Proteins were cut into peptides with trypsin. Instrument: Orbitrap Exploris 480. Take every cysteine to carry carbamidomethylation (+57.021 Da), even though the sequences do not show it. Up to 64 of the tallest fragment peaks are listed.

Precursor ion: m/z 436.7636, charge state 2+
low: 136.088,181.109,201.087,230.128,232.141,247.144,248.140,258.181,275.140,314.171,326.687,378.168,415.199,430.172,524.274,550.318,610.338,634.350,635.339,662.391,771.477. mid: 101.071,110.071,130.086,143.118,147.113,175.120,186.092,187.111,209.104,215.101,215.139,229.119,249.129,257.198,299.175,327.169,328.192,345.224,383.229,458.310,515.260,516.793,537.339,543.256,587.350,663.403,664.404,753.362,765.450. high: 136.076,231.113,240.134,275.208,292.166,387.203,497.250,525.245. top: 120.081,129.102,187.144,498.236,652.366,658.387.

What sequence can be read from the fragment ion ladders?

Taking the precursor at m/z 436.7636 with its charge of 2+, we get a neutral mass of 871.513 Da.

y series (read from the C-terminus; start 19.018, water plus a proton):
y1 175.120: +156.102 = R
y2 232.141: +57.021 = G
y3 345.224: +113.083 = L/I
y4 458.310: +113.086 = L/I
y5 587.350: +129.040 = E
y6 658.387: +71.037 = A
y7 771.477: +113.090 = L/I
Intact peptide (MH+) less the final y ion: 101.04 = T

TLAELLGR is the matched peptide, and its calculated mass is 871.513 Da. The masses do not tell L from I, so that choice is not read from the ladders.

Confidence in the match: 0.99
Identified fragments:
y6+	658.39
a2+	187.14
y5+	587.35
b2+	215.14
y4+	458.31
y3+	345.22
y1+	175.12
int(LAE)	314.17
y2+	232.14
y7+	771.48
a3+	258.18